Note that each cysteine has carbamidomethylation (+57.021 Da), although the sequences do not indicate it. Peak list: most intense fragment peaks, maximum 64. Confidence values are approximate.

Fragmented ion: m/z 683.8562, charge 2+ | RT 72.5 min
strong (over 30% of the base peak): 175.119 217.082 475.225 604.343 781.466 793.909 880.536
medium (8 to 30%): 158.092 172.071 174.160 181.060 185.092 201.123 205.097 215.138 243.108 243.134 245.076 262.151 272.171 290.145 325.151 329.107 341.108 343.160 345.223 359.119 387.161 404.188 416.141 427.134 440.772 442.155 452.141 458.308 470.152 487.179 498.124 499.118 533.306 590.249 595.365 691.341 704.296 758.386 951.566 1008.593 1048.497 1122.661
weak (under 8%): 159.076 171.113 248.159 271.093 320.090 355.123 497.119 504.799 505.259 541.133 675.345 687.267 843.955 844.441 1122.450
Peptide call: DENGAVVSHLGLR
Confidence: firm
Monoisotopic mass: 1365.7001 Da; Error: -1.6 ppm; Bonds covered: 9 of 12; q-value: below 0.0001; Neutral mass: 1365.698 Da; Order not fixed by the main ion series: D1-E2, V7-S8, G11-L12
What each peak is:
y1-NH3 158.092
internal-AV 171.113
internal-NG 172.071
y1 175.119
a2 217.082
internal-NGA 243.108
b2 245.076
b3-H2O 341.108
y3 345.223
b3 359.119
b4 416.141
y8++ 440.772
y4 458.308
b5-NH3 470.152
b5 487.179
y10++ 504.799
y5 595.365
p-NH3++ 675.345
y7 781.466
y8 880.536
y9 951.566
y10 1008.593

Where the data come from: Species listed for the study: Alteromonas macleodii and Ruegeria pomeroyi DSS-3. Recorded for this sample: strain: DSS-3; material: cells; medium: acetate. Enzyme: trypsin. The experiment used Orbitrap Fusion as its mass spectrometer.